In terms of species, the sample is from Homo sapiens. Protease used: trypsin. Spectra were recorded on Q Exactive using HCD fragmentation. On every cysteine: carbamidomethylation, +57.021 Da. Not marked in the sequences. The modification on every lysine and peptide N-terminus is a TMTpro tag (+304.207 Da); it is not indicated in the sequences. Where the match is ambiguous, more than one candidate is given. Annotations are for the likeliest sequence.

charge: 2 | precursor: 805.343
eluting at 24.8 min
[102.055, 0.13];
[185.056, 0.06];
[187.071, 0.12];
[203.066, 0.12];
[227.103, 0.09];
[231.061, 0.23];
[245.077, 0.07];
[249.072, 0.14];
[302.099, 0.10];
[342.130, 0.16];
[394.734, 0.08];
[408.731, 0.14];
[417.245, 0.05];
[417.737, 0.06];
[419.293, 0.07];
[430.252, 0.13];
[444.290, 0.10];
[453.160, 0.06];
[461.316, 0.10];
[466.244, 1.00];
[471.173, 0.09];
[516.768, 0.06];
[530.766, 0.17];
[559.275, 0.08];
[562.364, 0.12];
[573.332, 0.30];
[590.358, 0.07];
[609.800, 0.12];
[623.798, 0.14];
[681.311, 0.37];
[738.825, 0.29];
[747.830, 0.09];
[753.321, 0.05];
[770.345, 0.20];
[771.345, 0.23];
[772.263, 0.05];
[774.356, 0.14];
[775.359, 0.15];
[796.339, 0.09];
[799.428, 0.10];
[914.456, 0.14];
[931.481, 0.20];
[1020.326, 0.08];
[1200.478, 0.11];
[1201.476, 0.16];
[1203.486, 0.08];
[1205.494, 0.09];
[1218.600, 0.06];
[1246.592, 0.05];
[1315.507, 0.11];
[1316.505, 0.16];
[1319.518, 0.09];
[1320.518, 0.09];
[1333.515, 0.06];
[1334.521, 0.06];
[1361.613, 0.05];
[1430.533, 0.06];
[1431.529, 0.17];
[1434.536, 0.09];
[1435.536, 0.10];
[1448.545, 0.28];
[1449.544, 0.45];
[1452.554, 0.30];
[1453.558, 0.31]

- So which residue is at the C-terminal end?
  Aspartate (D)

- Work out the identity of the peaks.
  {"249.072": "y2 +DD", "1020.326": "y9", "461.316": "b1 +R", "590.358": "b2 +E", "931.481": "b5 +PED", "466.244": "b5^2", "530.766": "b6^2 +E", "559.275": "b7^2 +G", "1246.592": "b8 +E", "623.798": "b8^2", "1361.613": "b9 +D", "681.311": "b9^2", "738.825": "b10^2 +D", "231.061": "y2-H2O", "573.332": "b2-NH3", "799.428": "b4-NH3", "914.456": "b5-NH3", "562.364": "a2", "1218.600": "a8", "796.339": "precursor-H2O^2", "187.071": "int EG", "227.103": "int EP", "245.077": "int ED", "302.099": "int DEG", "342.130": "int PED", "471.173": "int EPED", "102.055": "imm(E)"}

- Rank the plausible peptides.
  REPEDEGEDDD, probability 0.99